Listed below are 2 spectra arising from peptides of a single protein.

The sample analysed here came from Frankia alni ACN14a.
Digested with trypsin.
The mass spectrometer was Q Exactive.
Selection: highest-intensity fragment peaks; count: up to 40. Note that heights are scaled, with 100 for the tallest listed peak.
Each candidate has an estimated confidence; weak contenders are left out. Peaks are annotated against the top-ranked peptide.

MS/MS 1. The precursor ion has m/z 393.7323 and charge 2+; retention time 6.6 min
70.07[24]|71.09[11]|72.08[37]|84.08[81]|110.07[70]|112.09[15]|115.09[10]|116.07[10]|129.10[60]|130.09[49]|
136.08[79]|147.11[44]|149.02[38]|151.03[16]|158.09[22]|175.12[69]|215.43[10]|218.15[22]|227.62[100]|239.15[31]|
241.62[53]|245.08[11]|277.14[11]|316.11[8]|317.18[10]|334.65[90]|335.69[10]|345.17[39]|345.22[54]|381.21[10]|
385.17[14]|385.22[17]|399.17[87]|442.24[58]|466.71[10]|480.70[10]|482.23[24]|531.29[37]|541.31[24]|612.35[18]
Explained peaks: {"y1+": 175.12, "y3+": 345.22, "y5+": 531.29, "b4+": 442.24, "b5+": 541.31, "b6+": 612.35, "y1-NH3+": 158.09, "y6-NH3++": 335.69, "b2-NH3+": 239.15, "parent-NH3++": 385.22, "Imm-V": 72.08, "Imm-R-NH3": 112.09}
Candidate peptides:
* VRADVAR 98%

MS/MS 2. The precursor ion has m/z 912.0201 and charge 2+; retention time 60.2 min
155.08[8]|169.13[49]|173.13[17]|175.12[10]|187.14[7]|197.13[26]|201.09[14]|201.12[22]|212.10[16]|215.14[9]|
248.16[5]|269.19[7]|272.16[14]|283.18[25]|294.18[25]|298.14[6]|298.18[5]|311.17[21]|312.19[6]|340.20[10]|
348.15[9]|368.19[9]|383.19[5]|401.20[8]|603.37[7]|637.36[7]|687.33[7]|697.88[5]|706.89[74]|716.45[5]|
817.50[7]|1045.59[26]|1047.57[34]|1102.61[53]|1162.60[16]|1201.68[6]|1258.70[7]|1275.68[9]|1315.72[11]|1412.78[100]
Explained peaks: {"y1+": 175.12, "y5+": 603.37, "y6+": 716.45, "y7+": 817.50, "y9+": 1045.59, "y10+": 1102.61, "y11+": 1201.68, "y12+": 1258.70, "y13+": 1315.72, "y14+": 1412.78, "y14++": 706.89, "b2+": 215.14, "b3+": 312.19, "y14-H2O++": 697.88, "b2-H2O+": 197.13, "b3-H2O+": 294.18, "a2+": 187.14, "int PG": 155.08, "int PGG": 212.10, "int TPV": 298.18, "int VPGG": 311.17, "int PGGVG": 368.19}
Candidate peptides:
* LTPVPGGVGPMTIAMLLR 99%
Another precursor seems to contribute: SLAEFLDPAEIFEITK (2+), giving b2+ 201.12, y2+ 248.16, b3+ 272.16, b4+ 401.20, y5+ 637.36, y9+ 1047.57, y10+ 1162.60, y11+ 1275.68

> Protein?
Bifunctional protein FolD 2 (folD2, Q0RI14).

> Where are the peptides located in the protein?
VRADVAR (15-21), LTPVPGGVGPMTIAMLLR (255-272).

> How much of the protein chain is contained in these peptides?
The sequence coverage is 25 of 288 residues, equal to 9%.